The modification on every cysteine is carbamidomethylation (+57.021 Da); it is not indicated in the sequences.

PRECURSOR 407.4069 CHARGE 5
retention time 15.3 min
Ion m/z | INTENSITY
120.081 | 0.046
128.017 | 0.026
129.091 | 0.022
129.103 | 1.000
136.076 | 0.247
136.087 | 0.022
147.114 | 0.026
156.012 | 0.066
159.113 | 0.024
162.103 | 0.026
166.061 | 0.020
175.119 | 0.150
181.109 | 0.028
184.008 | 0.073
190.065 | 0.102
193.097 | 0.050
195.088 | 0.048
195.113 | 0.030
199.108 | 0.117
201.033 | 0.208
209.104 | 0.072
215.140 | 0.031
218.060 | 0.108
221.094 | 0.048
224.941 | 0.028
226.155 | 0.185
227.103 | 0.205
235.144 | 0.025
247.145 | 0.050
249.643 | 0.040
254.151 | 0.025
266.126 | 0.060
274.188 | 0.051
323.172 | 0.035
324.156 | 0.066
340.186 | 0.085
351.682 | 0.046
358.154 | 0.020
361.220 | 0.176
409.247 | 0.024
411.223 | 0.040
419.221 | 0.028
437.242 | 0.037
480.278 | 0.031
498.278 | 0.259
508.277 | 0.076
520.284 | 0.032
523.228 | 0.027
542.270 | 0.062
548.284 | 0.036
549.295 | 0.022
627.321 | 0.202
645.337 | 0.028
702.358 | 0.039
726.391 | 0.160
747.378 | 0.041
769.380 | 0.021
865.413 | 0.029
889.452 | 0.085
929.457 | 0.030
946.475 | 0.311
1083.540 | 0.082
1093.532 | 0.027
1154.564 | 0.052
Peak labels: 175.119 = y1+, 274.188 = y2+, 361.220 = y3+, 498.278 = y4+, 249.643 = y4++, 627.321 = y5+, 726.391 = y6+, 889.452 = y7+, 946.475 = y8+, 1083.540 = y9+, 542.270 = y9++, 1154.564 = y10+, 747.378 = y13++, 218.060 = b2+, 929.457 = y8-NH3+, 523.228 = b5-NH3+, 190.065 = a2+, 266.126 = internal AHG, 324.156 = internal PPE, 340.186 = internal PEI, 358.154 = internal HGY, 411.223 = internal PEIA, 437.242 = internal PPEI, 508.277 = internal PPEIA, 548.284 = internal PEIAH, 645.337 = internal PPEIAH, 136.076 = imm. Y
Suggested sequence: GCPKPPEIAHGYVEHSVR
Est. probability: 99%
Other candidates: none close
Modifications: only the fixed ones
Monoisotopic mass: 2031.9949 Da
Share of listed intensity explained: 48%
Backbone bonds with an ion: 12 of 17
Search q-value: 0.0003
Source protein: Haptoglobin (HP, P00738)
Species: Homo sapiens
Neutral mass: 2031.998 Da

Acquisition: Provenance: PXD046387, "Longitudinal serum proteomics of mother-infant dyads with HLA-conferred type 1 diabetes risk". This one is from Homo sapiens. Serum diluted in 8 M urea, reduced (DTT), alkylated (IAA), trypsin digested, SepPak desalted; 500 ng on EASY-nLC 1200 with 40 cm C18 column, Q Exactive HF, data-dependent top-15 HCD. Peptides were produced with trypsin as the protease. The instrument was Q Exactive HF, and the fragmentation method was HCD.